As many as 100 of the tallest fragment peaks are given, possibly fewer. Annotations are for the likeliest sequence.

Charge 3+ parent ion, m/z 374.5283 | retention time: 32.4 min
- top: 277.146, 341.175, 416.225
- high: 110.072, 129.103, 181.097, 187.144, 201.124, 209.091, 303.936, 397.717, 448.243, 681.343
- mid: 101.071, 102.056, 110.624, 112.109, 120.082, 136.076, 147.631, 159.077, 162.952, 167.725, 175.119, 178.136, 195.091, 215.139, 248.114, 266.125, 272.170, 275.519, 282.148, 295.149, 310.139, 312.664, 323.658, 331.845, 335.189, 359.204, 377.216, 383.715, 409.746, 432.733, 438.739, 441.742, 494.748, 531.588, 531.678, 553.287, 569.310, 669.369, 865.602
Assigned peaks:
102.056 → a1
110.072 → imm(H)
175.119 → y1
187.144 → int. TL-CO
209.091 → b2-H2O
215.139 → int. TL
266.125 → int. GAH
277.146 → y5²⁺
310.139 → b3-H2O
312.664 → y6²⁺
341.175 → y7²⁺
359.204 → y3
397.717 → y8²⁺
416.225 → y4
448.243 → y9²⁺
553.287 → y5
681.343 → y7
Likeliest peptide: EPTLGAHGPSR
Posterior probability: 99%
Not ruled out: none
PTMs: none
Molecular formula: C47H76N16O16
Calculated monoisotopic mass: 1120.5625 Da
Matched intensity: 57%
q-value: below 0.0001
Precursor neutral mass: 1120.563 Da

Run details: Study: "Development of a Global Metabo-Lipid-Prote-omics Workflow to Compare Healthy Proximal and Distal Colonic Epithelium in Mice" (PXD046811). Organism: Mus musculus. Sample conditions: genotype: wild type; health: healthy. The protease used was trypsin. Setup: Q Exactive HF-X, HCD.